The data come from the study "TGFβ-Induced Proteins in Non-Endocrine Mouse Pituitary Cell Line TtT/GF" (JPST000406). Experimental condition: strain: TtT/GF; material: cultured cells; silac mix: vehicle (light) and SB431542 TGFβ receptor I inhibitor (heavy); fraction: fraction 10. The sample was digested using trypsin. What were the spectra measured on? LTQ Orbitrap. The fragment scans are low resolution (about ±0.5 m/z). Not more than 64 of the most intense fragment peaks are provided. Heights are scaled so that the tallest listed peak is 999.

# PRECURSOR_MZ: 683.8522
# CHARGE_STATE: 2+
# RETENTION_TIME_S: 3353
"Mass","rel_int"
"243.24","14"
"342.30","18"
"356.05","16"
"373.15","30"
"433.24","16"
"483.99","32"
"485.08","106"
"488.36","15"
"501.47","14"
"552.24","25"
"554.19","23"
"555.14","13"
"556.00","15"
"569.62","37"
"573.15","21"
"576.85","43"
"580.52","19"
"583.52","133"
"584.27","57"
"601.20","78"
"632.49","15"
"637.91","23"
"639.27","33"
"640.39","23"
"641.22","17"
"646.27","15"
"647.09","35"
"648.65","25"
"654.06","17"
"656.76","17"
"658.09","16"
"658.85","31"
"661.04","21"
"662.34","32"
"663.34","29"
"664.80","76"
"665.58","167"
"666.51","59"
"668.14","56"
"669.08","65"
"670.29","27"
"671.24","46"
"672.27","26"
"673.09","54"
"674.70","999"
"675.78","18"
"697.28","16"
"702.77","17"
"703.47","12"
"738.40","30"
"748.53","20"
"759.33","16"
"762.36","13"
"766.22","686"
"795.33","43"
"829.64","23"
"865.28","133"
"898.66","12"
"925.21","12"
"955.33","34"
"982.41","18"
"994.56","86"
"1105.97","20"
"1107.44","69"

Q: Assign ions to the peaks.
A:
766.22 → y6
865.28 → y7
994.56 → y8
1107.44 → y9
554.19 → y9^2+
373.15 → b3
601.20 → b5
483.99 → b4-H2O
485.08 → b4-NH3
795.33 → b7-NH3
955.33 → b8-NH3
573.15 → a5
674.70 → parent-H2O^2+

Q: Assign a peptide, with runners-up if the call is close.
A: QMIEVPNC(cam)ITR(+6)
Est. probability: 99%

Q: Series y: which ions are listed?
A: y6, y7, y8 and y9.